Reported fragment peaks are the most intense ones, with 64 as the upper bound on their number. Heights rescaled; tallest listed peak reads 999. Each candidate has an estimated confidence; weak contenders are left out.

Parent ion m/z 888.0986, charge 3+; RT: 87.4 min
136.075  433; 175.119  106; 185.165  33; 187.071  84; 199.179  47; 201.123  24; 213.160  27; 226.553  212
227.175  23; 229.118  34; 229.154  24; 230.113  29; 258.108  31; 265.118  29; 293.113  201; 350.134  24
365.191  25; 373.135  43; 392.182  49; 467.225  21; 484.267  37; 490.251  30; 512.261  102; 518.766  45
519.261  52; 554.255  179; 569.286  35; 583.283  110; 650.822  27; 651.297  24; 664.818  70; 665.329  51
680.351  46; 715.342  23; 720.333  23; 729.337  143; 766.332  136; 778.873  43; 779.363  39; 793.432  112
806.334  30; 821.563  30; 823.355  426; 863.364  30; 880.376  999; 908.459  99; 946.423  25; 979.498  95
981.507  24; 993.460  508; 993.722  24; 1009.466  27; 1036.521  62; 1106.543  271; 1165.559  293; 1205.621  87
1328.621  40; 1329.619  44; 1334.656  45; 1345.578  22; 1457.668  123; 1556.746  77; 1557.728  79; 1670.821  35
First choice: GVAHFPAIDAGEYEVIIGGPDSYER (prob. 99%)
Modified residues: none | Chemical formula: C120H176N30O39 | Theoretical neutral mass: 2661.2711 Da | Bonds covered: 18 of 24 | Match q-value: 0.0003 | Protein: Peptidase S8 (CBS1_04240, A0ABX5QRB4) | Protein positions: 510-534 | Protein's organism: Fervidobacterium changbaicum | Precursor neutral mass: 2661.274 Da | Order not shown by the fragments: G1-H4, P6-A7, P20-D21, Y23-E24
Ion assignments: 136.075 -> imm Y; 175.119 -> y1; 185.165 -> int(VI-CO); 187.071 -> int(DA); 199.179 -> int(II-CO); 201.123 -> int(ID-CO); 213.160 -> int(VI); 227.175 -> int(II); 229.118 -> int(ID); 258.108 -> int(AGE); 265.118 -> int(EY-CO); 293.113 -> int(EY); 350.134 -> int(GEY); 365.191 -> b4; 373.135 -> int(DAGE); 392.182 -> int(YEV); 467.225 -> y3; 484.267 -> a5; 490.251 -> b10++; 512.261 -> b5; 518.766 -> b11++; 554.255 -> y4; 583.283 -> b12++; 664.818 -> b13++; 680.351 -> b7; 720.333 -> b14-H2O++; 729.337 -> b14++; 766.332 -> y6; 778.873 -> b15++; 793.432 -> b8; 806.334 -> y7-NH3; 823.355 -> y7; 880.376 -> y8; 908.459 -> b9; 979.498 -> b10; 993.460 -> y9; 1036.521 -> b11; 1106.543 -> y10; 1165.559 -> b12; 1205.621 -> y11; 1328.621 -> b13; 1329.619 -> b13 iso1; 1334.656 -> y12; 1457.668 -> b14; 1556.746 -> b15

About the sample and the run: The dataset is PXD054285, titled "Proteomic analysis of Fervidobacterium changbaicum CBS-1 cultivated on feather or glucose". Species of origin: Fervidobacterium changbaicum. Recorded for this sample: strain: CBS-1; genome: CP026721. The digestion used trypsin. Instrument used: Orbitrap Exploris 480.